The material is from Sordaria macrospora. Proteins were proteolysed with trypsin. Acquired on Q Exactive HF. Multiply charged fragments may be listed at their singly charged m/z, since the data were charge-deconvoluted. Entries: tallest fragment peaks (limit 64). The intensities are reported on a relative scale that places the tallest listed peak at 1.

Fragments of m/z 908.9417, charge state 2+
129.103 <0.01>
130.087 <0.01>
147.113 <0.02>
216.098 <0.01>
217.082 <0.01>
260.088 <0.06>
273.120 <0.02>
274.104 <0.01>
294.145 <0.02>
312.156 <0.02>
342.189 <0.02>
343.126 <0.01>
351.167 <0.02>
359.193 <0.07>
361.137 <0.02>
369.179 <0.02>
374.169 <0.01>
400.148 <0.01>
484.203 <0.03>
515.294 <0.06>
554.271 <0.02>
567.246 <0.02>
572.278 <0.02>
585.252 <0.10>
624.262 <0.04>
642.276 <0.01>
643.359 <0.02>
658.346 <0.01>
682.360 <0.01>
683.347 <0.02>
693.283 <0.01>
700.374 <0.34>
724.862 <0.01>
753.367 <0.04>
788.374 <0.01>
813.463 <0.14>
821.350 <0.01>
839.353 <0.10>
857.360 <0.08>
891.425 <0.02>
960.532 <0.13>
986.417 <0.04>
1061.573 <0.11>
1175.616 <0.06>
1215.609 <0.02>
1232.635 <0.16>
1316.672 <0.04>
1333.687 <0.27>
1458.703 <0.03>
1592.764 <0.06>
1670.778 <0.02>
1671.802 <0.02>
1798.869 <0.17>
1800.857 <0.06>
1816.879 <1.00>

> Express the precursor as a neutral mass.
By the relation M = (m/z − 1.00728) × 2, M is 1815.869 Da.

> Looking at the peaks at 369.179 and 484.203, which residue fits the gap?
The peaks are 115.024 apart, matching aspartate (D) with residue mass 115.027.

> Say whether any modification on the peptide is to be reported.
Yes, it is modified: cyclisation to pyroglutamate on the N-terminus.

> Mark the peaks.
y1 +K: 147.113
y3 +PD: 359.193
y4 +R: 515.294
y5 +Q: 643.359
y6 +G: 700.374
y7 +I: 813.463
y8 +F: 960.532
y9 +T: 1061.573
y10 +N: 1175.616
y11 +G: 1232.635
y12 +T: 1333.687
y13(2+) +D: 724.862
y14(2+) +G: 753.367
y15 +S: 1592.764
b3 +[Gln->pyro-Glu]-QLS: 312.156
b4 +G: 369.179
b5 +D: 484.203
b6 +T: 585.252
b7 +G: 642.276
b9 +NT: 857.360
b14: 1458.703
b16 +PD: 1670.778
y1-18: 129.103
y1-17: 130.087
y6-18: 682.360
y6-17: 683.347
y11-17: 1215.609
y12-17: 1316.672
y12-18(2+): 658.346
y15-17(2+): 788.374
b3-18: 294.145
b4-18: 351.167
b6-18: 567.246
b7-18: 624.262
b9-18: 839.353
b10-18: 986.417
prec: 1816.879
int(NT): 216.098
int(DT): 217.082
int(SGD): 260.088
int(TGN): 273.120
int(GDT): 274.104
int(GQR): 342.189
int(SGDT): 361.137
int(TGNT): 374.169

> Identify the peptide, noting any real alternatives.
[Gln->pyro-Glu]-QLSGDTGNTFIGQRPDK
Confidence: 0.99

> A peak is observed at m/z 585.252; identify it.
You are looking at b6 at m/z 585.252, which corresponds to the first 6 residues (QLSGDT), charge 1+.